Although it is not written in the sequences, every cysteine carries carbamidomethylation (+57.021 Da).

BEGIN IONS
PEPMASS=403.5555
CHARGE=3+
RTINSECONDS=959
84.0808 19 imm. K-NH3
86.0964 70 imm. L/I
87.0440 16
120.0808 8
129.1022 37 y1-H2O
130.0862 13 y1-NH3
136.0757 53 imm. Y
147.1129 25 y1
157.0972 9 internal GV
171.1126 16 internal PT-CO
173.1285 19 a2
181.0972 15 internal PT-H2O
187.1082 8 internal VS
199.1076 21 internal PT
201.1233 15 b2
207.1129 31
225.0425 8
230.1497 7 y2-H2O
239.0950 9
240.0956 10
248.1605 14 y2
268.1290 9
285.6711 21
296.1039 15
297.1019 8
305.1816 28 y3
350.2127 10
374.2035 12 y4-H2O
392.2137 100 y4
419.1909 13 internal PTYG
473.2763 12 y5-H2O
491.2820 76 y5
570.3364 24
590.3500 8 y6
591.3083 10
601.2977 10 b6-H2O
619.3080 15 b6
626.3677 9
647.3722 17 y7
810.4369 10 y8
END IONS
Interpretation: ISPTYGVVSGTK
Confidence: 99%
Other candidates: none close
Molecular formula: C54H89N13O18; Precursor mass error: -0.2 ppm; Cleavages seen: 9 of 11; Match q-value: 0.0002; Neutral mass: 1207.645 Da

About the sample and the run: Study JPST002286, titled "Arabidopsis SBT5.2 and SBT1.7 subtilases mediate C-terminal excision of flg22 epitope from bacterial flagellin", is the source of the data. Sample conditions: organism: Arabidopsis thaliana; strain: Columbia; material: native 2D gel piece of submerged culture medium; genotype: wild type; medium: B5 liquid medium with 1% sucrose; extract: in-gel Lys-C/trypsin digest. Cleavage enzyme: trypsin. The instrument in this experiment was Q Exactive; ions were fragmented by HCD.